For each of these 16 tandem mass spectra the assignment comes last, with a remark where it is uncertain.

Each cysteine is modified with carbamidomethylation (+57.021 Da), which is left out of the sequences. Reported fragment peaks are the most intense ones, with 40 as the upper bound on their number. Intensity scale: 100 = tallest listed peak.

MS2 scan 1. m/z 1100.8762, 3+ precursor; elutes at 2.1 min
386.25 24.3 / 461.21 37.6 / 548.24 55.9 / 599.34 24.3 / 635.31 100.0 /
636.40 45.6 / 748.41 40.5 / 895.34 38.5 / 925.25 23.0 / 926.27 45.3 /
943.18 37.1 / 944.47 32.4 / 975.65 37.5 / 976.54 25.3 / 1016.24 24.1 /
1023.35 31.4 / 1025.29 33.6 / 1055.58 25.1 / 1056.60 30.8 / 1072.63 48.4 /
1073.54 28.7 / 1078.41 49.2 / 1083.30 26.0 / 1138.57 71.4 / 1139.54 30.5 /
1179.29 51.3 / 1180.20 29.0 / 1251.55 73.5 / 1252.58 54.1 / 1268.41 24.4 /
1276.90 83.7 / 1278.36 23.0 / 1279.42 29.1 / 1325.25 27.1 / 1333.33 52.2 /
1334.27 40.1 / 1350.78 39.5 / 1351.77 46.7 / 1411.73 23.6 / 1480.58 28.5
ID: TLTIWEAQFGDFANGAQVVIDQFISSGEQK at M+1 (prob. 0.60); else TLTIWEAQFGDFAN(deam)GAQVVIDQFISSGEQK (prob. 0.20); else other (prob. 0.20)
Deamidation and a 13C precursor both add about 1 Da.
Explained peaks (top candidate): y3-H2O (386.25) | y4 (461.21) | y5 (548.24) | y6 (635.31) | y6 isotope (636.40) | y7 (748.41) | y8 (895.34) | b17 2+ (926.27) | b18 2+ (975.65) | b19-H2O 2+ (1016.24) | y9 (1023.35) | b19 2+ (1025.29) | b20-H2O 2+ or b9-H2O (1072.63) | y10 (1138.57) | y10 isotope (1139.54) | y22 2+ (1179.29) | y11 (1251.55) | y11 isotope (1252.58) | b23 2+ (1276.90) | y24 2+ (1278.36) | b24 2+ (1333.33) | y12 (1350.78) | b13 (1480.58)

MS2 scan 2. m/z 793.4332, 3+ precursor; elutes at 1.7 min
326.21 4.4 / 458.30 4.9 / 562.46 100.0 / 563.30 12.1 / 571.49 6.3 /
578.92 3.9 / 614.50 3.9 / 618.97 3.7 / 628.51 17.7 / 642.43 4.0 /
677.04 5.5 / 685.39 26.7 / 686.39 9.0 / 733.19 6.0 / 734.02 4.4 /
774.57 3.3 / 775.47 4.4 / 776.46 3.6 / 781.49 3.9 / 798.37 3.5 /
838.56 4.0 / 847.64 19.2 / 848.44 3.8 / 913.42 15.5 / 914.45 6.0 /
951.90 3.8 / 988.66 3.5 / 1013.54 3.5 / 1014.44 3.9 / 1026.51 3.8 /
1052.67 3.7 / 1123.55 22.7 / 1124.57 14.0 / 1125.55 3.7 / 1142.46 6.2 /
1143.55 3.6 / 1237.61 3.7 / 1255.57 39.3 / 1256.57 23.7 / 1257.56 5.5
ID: Q(deam)LVGYLVSHSGLPLDLPALQEK (prob. 0.45); else other (prob. 0.55)
Explained peaks: y10 2+ (562.46) | y11 2+ (618.97) | b12 2+ (628.51) | b13 2+ (677.04) | y6 (685.39) | y6 isotope (686.39) | y7 (798.37) | b16-H2O 2+ (838.56) | b16 2+ (847.64) | y8 (913.42) | y8 isotope (914.45) | y9 (1026.51) | y10 (1123.55) | y10 isotope (1124.57) | b11 (1142.46) | b11 isotope (1143.55) | b12-H2O (1237.61) | b12 (1255.57) | b12 isotope (1256.57)

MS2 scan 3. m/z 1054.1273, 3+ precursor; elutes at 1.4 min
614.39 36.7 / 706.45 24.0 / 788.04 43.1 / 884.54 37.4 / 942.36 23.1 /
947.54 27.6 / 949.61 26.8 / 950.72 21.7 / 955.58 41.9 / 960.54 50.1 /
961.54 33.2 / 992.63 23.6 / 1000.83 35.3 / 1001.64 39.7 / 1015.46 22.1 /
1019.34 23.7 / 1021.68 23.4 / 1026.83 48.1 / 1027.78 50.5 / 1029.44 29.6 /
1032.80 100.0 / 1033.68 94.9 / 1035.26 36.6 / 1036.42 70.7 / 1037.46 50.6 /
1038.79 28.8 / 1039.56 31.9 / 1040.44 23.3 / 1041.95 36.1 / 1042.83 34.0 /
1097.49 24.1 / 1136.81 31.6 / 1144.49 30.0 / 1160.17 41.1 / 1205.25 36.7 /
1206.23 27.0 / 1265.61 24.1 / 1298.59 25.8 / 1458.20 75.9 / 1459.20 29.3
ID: CMQ(-nh3)M(ox)AMHGVDTPIDYLNSHGTSTPVGDVK (prob. 0.15); else CM(ox)Q(-nh3)MAMHGVDTPIDYLNSHGTSTPVGDVK (prob. 0.15); else CMQ(-nh3)MAM(ox)HGVDTPIDYLNSHGTSTPVGDVK (prob. 0.10); else other (prob. 0.60)
Positional isomers that this scan does not fully resolve.
Explained peaks (top candidate): y6 (614.39) | y14 2+ (706.45) | y15 2+ (788.04) | y10 (960.54) | y10 isotope (961.54) | y19 2+ or y28 3+ (1000.83) | b18 2+ (1032.80) | y11 (1097.49) | y22 2+ (1136.81) | y23 2+ (1205.25) | y13 (1298.59) | b27 2+ (1458.20)

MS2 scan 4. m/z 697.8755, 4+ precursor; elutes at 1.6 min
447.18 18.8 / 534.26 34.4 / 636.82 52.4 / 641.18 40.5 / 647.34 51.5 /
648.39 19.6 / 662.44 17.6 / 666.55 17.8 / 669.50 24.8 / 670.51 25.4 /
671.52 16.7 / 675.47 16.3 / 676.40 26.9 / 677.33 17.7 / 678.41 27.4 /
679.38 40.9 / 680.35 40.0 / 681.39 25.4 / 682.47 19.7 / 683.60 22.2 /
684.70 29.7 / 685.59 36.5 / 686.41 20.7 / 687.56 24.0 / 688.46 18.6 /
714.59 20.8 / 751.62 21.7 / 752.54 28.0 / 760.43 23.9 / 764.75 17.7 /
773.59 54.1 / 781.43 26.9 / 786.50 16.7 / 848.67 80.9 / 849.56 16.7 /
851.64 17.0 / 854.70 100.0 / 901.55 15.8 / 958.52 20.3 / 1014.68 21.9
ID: LLPNFIFVANIESKDPTQIISGNEK at M+1 (prob. 0.85); else other (prob. 0.15)
Explained peaks: y4 (447.18) | y5 (534.26) | y6 (647.34) | y6 isotope (648.39) | y7 (760.43) | y14 2+ (773.59) | b15 2+ (851.64) | y23 3+ (854.70) | b18 2+ (1014.68)

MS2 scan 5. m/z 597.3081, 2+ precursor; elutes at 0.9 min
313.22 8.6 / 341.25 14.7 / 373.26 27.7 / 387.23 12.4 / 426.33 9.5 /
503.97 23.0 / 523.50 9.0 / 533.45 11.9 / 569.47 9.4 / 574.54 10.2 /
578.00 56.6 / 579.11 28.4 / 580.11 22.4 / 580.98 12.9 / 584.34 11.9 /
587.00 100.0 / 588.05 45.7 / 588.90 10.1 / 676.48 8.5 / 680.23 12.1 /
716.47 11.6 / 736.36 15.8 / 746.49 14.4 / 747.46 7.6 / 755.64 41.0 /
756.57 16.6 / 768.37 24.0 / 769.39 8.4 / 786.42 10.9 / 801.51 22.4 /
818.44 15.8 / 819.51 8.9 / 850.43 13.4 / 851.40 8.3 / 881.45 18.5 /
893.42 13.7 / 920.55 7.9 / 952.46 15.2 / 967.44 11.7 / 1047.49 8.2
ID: no confident match

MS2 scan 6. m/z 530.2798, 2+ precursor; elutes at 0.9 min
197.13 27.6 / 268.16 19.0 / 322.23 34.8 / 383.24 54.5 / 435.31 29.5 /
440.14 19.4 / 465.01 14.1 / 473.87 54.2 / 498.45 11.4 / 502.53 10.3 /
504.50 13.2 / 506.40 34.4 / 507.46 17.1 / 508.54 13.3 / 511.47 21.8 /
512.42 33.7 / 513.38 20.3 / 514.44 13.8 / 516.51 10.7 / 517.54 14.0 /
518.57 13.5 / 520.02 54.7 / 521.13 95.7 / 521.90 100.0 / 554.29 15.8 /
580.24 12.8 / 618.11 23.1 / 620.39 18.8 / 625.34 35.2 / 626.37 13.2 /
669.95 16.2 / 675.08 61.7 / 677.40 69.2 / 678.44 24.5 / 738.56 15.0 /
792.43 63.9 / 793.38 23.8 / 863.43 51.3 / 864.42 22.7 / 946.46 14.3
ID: unassigned

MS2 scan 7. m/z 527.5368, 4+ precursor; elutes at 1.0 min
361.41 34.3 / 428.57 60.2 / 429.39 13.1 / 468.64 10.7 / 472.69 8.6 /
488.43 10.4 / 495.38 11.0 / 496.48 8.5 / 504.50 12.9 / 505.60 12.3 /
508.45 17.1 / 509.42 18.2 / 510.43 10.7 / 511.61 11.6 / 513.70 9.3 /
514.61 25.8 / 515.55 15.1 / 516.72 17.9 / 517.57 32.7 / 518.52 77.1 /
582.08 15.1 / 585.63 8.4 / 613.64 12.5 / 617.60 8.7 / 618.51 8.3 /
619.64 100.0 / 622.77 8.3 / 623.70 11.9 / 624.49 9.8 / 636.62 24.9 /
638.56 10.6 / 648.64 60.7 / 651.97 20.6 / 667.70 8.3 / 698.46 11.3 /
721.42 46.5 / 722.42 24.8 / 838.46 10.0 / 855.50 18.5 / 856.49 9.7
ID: YSTRPPEILLTHPLPESR at M+1 (prob. 0.99)
Explained peaks: y4 (488.43) | b4 (508.45) | y10 2+ (582.08) | y16 3+ (619.64) | b11 2+ (636.62) | y11 2+ (638.56) | y17 3+ (648.64) | y6 (698.46)

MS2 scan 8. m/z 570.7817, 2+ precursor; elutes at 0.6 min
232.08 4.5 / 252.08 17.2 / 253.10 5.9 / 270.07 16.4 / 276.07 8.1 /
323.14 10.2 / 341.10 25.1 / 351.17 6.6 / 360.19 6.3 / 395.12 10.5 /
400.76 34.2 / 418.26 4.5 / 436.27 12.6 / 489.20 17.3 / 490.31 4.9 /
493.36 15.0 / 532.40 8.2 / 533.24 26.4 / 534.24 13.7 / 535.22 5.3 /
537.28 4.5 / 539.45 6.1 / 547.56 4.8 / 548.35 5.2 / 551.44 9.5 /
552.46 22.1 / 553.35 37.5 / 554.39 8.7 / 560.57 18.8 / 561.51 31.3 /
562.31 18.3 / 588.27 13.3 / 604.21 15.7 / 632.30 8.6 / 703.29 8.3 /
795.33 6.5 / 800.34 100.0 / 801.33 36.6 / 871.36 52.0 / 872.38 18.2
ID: (ac)-LNAPVDEQGR (prob. 0.70); else other (prob. 0.30)
Explained peaks: y2 (232.08) | b2-H2O (252.08) | b2 (270.07) | b3-H2O (323.14) | b3 (341.10) | y3 (360.19) | y7 2+ (400.76) | y8 2+ (436.27) | y4 (489.20) | y4 isotope (490.31) | y9 2+ (493.36) | b5 (537.28) | precursor-H2O 2+ (561.51) | y5 (604.21) | y6 (703.29) | y7 (800.34) | y7 isotope (801.33) | y8 (871.36) | y8 isotope (872.38)

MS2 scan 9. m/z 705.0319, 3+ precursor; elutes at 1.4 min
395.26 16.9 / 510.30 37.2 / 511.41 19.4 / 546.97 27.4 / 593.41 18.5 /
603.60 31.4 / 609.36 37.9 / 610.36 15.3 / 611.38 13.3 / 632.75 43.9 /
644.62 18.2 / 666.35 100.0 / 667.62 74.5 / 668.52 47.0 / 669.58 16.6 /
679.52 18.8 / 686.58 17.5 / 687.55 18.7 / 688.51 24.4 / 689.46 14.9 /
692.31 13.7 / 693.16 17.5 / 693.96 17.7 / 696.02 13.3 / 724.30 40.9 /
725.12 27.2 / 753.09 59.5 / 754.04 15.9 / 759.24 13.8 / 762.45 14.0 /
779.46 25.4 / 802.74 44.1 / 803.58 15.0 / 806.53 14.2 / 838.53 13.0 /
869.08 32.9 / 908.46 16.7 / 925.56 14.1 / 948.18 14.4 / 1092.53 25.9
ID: (+26)-LAGLQTNPDGVLELGVDYGR (prob. 0.75); else other (prob. 0.25)
Explained peaks: y3 (395.26) | y4 (510.30) | b11 2+ (546.97) | b6-NH3 (593.41) | b12 2+ (603.60) | y5 (609.36) | y6 (666.35) | b13 2+ (667.62) | y13-H2O 2+ (686.58) | b14 2+ or b7 (724.30) | b15 2+ (753.09) | y7-NH3 (762.45) | y7 (779.46) | b16 2+ or y15 2+ (802.74) | y8 (908.46) | b11 (1092.53)

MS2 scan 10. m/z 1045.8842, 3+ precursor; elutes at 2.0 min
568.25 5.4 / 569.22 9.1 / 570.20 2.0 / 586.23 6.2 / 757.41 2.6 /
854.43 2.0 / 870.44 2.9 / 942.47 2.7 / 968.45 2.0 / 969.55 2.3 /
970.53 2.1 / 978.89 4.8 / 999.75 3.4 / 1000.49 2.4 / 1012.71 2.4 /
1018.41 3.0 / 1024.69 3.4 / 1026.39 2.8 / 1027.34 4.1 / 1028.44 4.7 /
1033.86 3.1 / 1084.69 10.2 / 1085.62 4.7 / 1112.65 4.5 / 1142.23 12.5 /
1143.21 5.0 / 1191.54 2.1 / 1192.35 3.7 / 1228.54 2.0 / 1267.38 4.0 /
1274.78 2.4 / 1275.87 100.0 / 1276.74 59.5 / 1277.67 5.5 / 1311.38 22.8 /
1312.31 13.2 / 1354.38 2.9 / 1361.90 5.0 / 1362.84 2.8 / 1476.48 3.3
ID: ALDNTAPAVDGIDSDLQNKIDVIVQALAGAK (prob. 0.90)
Explained peaks: b6-H2O (568.25) | b6-NH3 (569.22) | b6-NH3 isotope (570.20) | b6 (586.23) | y8 (757.41) | y9 (870.44) | b10 (968.45) | y10 (969.55) | y19 2+ (999.75) | b20 2+ (1026.39) | y11 or y21 2+ (1084.69) | y22 2+ (1142.23) | y23 2+ (1191.54) | y25 2+ (1275.87) | y26 2+ (1311.38) | y27 2+ (1361.90) | y29 2+ (1476.48)

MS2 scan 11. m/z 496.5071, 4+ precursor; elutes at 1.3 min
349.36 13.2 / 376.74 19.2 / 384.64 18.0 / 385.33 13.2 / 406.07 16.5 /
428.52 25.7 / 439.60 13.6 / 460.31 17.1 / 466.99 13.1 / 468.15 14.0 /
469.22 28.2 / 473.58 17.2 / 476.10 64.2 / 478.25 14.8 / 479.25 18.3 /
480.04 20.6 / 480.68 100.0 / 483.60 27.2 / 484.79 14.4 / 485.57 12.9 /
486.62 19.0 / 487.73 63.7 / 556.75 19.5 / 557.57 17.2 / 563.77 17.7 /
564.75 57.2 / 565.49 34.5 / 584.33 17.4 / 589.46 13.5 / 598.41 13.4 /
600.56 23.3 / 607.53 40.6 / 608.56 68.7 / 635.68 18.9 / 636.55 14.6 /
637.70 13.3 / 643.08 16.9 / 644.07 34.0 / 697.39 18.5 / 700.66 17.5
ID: no peptide assigned

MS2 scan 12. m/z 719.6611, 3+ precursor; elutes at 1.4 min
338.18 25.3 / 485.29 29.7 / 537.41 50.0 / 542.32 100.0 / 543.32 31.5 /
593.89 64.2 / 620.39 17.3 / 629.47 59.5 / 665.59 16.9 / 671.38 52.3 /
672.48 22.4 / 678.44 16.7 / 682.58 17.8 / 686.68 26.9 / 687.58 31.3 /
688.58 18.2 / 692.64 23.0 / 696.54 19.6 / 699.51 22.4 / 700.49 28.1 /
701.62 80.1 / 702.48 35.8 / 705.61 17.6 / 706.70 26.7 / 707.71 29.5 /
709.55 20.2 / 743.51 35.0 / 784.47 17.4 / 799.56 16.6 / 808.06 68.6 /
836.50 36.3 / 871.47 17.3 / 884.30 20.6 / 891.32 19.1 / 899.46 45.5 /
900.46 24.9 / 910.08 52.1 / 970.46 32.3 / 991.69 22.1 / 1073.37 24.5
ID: QQQENAGDMALADLEGFYR at M+1 (prob. 0.99)
Explained peaks: y2 (338.18) | y3 (485.29) | b10 2+ (537.41) | y4 (542.32) | y4 isotope (543.32) | b11 2+ (593.89) | b12-H2O 2+ (620.39) | b12 2+ (629.47) | y5 (671.38) | y5 isotope (672.48) | b14 2+ (743.51) | y6 (784.47) | b15 2+ (808.06) | b16 2+ (836.50) | b8 (871.47) | y7 (899.46) | y7 isotope (900.46) | b17 2+ (910.08) | y8 (970.46) | b18 2+ (991.69) | b10 (1073.37)

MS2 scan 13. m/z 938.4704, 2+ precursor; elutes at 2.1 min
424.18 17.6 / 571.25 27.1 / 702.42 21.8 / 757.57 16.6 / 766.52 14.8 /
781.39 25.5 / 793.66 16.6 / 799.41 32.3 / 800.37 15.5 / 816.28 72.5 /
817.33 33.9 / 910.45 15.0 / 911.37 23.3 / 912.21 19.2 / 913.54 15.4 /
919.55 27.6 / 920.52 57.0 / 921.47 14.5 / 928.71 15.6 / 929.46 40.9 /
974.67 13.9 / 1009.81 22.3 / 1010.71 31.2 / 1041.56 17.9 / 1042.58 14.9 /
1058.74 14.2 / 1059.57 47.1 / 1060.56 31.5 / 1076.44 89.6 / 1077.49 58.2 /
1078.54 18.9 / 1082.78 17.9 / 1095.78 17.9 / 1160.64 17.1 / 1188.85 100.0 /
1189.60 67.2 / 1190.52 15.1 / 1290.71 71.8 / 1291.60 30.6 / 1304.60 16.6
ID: DDILQTLFLNMFYGGK at M+1 (prob. 0.99)
Explained peaks: y4 (424.18) | y5 (571.25) | y6 (702.42) | y13-H2O 2+ (757.57) | y13 2+ (766.52) | b7-H2O (781.39) | b7 (799.41) | b7 isotope (800.37) | y7 (816.28) | y7 isotope (817.33) | y8 (929.46) | b9-H2O (1041.56) | b9 (1059.57) | b9 isotope (1060.56) | y9 (1076.44) | y9 isotope (1077.49) | y10 (1189.60) | y10 isotope (1190.52) | y11 (1290.71) | y11 isotope (1291.60) | b11 (1304.60)

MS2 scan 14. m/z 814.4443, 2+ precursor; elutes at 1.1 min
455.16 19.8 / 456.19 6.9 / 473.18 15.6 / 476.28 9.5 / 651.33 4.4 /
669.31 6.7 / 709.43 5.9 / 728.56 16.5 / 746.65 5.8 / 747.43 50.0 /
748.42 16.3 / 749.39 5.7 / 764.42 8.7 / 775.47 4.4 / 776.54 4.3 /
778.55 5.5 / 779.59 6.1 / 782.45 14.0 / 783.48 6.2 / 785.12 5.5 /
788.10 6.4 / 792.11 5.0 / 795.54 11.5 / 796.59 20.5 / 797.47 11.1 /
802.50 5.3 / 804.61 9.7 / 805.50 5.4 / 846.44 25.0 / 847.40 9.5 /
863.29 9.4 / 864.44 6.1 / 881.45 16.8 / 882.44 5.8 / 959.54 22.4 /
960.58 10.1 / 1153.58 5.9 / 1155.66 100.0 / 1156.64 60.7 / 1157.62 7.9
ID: TAN(deam)GQPVLVGTISIEK (prob. 0.80); else TANGQ(deam)PVLVGTISIEK (prob. 0.05); else other (prob. 0.15)
Positional isomers that this scan does not fully resolve.
Explained peaks (top candidate): b5-H2O (455.16) | b5 (473.18) | y4 (476.28) | b7-H2O (651.33) | b7 (669.31) | y14 2+ (728.56) | y7 (747.43) | y7 isotope (748.42) | b8-H2O (764.42) | b8 (782.45) | b8 isotope (783.48) | y8 (846.44) | y8 isotope (847.40) | b9 (881.45) | b9 isotope (882.44) | y9 (959.54) | y9 isotope (960.58) | y11 (1155.66) | y11 isotope (1156.64)

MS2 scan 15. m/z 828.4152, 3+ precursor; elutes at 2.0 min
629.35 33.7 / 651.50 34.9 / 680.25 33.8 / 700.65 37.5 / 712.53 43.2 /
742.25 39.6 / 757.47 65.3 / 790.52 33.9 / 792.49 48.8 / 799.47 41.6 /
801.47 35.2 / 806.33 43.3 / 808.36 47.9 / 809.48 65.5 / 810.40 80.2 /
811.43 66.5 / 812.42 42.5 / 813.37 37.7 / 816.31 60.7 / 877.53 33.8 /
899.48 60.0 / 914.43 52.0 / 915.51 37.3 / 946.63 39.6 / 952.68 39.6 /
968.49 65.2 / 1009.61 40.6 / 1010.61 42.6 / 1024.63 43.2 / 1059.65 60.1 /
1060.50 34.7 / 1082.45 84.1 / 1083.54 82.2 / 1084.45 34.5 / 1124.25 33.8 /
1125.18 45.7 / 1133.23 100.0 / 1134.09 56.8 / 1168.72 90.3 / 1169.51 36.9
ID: TKIDGNVAFILEVNCQTDFVAK at M+1 (prob. 0.60); else TKIDGNVAFILEVN(deam)CQTDFVAK (prob. 0.25); else other (prob. 0.15)
Explained peaks (top candidate): b6 (629.35) | b12 2+ (651.50) | y6 (680.25) | y12 2+ (712.53) | b8 (799.47) | y7 (808.36) | b17 2+ (952.68) | y8 (968.49) | b10 (1059.65) | b10 isotope (1060.50) | y9 (1082.45) | b20 2+ (1133.23) | b21 2+ (1168.72)

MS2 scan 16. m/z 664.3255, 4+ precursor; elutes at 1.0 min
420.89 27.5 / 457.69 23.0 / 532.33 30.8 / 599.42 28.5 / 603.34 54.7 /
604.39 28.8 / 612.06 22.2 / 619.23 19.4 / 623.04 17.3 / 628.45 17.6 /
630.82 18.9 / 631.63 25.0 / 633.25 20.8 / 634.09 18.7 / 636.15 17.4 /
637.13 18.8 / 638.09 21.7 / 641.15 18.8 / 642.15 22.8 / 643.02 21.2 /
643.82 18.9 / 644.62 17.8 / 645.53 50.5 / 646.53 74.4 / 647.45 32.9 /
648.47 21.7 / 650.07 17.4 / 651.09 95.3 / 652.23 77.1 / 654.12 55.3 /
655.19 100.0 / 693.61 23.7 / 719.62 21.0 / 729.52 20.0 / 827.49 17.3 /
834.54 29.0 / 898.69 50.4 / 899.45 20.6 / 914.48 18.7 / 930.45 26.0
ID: not identified

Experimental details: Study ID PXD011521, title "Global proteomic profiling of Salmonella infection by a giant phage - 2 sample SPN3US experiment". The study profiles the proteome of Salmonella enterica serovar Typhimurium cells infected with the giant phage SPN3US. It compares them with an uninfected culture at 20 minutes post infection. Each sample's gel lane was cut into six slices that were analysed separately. Digestion protease: trypsin. Instrument = LTQ Orbitrap Velos. Fragment tolerance: 0.5 m/z.